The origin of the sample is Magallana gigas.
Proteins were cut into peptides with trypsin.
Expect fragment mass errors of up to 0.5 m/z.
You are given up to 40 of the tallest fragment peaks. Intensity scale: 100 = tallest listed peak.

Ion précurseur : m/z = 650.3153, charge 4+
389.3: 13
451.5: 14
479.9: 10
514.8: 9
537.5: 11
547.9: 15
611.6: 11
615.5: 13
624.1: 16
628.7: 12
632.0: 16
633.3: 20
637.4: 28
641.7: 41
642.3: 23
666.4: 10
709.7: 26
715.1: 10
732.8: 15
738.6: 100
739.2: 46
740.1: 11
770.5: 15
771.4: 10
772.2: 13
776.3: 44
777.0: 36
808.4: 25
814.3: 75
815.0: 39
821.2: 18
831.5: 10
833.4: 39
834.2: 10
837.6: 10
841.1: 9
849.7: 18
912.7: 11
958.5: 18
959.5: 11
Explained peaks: 451.5 y8++, 958.5 y9 +G, 479.9 y9++, 739.2 y14++, 738.6 y20+++, 776.3 y21+++ +L, 814.3 y22+++ +N, 833.4 y23+++ +G, 715.1 b13++, 514.8 b14+++ +L, 821.2 b15++ +V, 547.9 b15+++, 849.7 b16++ +G, 637.4 b12-H2O++ or b18+++, 959.5 y9 iso1
ID: TGNLSMDRDMIGHLVGPDNSNINK
Posterior probability: 0.90
Modifications: none | Chemical formula: C106H176N34O38S2 | Calculated monoisotopic mass: 2597.2326 Da | Explained intensity: 52% | Bond coverage: 9 of 23 | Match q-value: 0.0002 | Precursor neutral mass: 2597.232 Da